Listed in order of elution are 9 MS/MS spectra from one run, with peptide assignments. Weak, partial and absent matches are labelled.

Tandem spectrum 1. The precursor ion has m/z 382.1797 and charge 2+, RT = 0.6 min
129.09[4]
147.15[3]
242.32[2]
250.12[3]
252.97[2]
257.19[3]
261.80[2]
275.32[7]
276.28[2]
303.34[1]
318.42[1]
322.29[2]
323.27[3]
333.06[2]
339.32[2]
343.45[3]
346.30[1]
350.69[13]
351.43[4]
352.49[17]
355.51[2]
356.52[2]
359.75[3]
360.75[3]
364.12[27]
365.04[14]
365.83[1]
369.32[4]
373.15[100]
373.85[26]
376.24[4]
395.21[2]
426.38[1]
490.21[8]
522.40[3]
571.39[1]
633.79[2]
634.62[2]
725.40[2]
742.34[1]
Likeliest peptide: no peptide assigned

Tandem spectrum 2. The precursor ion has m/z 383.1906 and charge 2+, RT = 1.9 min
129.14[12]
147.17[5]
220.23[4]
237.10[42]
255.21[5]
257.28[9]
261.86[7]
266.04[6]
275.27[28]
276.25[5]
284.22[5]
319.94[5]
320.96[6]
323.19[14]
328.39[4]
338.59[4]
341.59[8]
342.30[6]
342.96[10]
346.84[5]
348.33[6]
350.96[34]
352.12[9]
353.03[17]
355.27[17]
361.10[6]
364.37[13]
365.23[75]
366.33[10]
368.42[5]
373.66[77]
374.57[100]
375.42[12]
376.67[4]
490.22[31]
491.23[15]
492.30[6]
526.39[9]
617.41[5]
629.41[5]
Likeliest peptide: no confident match

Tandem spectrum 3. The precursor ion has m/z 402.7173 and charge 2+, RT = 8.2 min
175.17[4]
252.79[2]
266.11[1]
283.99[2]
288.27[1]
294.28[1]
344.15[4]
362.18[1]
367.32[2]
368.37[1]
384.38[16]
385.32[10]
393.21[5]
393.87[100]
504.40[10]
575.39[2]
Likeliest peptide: QTAPIM(ox)K
Conf.: 50%
Annotation: 283.99 -> b3-17; 294.28 -> y2; 393.87 -> p-18^2; 504.40 -> y4

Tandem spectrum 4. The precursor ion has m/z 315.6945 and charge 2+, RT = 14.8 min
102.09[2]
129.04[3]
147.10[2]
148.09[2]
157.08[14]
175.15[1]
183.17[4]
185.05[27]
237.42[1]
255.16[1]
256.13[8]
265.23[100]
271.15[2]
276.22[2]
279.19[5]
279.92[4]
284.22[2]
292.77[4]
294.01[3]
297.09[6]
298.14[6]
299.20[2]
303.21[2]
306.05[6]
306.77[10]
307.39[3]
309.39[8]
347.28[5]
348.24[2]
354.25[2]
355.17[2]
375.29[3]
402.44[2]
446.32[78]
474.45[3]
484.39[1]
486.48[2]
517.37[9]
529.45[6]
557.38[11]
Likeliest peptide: no confident match

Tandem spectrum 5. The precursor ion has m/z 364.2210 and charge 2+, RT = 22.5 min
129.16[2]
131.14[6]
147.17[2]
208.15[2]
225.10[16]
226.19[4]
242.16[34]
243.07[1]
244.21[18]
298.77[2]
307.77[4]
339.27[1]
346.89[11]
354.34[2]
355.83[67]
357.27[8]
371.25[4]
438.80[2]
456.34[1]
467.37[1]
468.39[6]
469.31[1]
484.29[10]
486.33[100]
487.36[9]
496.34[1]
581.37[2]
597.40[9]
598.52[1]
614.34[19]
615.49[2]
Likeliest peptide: IADALPK
Conf.: 65%
Annotation: 129.16 -> y1-18; 147.17 -> y1; 244.21 -> y2; 298.77 -> y6-18^2; 307.77 -> y6^2; 357.27 -> y3; 371.25 -> b4; 484.29 -> b5; 581.37 -> b6; 597.40 -> y6-17; 598.52 -> y6-17 M+1; 614.34 -> y6; 615.49 -> y6 M+1

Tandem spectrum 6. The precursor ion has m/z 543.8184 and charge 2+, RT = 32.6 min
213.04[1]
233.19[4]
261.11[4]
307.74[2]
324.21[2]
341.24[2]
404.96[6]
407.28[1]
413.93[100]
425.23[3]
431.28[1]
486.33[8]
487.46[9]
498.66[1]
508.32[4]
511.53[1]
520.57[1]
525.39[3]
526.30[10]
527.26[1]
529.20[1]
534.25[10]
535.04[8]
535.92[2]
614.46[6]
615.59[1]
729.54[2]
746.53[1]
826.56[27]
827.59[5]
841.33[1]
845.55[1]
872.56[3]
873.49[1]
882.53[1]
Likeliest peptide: unassigned

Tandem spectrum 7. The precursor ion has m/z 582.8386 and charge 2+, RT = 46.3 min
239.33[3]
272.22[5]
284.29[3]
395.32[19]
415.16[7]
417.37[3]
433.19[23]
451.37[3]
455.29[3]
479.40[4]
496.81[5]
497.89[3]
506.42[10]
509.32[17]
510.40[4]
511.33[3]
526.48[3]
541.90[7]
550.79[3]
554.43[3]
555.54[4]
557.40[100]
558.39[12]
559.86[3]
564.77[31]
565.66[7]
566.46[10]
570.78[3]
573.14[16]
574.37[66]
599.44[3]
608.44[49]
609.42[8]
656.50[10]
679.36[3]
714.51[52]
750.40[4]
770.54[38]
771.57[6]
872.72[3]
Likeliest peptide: unidentified

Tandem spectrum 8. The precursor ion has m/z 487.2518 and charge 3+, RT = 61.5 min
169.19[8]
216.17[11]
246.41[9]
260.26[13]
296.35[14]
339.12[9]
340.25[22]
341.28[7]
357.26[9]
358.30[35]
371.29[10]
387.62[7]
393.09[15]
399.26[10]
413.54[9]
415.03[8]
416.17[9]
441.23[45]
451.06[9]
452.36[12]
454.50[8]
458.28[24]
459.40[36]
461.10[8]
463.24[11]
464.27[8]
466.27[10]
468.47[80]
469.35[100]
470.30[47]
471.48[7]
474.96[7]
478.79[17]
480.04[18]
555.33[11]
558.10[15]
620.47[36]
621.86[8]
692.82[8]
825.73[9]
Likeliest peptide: no reliable match

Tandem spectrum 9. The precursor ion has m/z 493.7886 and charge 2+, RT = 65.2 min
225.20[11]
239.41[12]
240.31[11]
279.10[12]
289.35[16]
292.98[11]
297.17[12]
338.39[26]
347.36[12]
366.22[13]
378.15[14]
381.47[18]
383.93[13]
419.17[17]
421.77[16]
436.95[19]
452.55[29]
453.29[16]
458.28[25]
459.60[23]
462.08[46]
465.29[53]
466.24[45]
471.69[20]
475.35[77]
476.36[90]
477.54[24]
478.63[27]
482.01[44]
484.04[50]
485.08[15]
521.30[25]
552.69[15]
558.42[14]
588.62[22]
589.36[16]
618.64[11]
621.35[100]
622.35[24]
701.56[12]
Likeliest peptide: not identified

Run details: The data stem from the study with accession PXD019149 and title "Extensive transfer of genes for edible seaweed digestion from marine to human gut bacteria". Sample source (organism): Bacteroides thetaiotaomicron. Sample conditions: strain: 3731. Proteolytic enzyme: trypsin. Precursors were fragmented using CID; instrument: LTQ Orbitrap Classic. Fragments were measured at unit resolution, so match them within 0.5 m/z.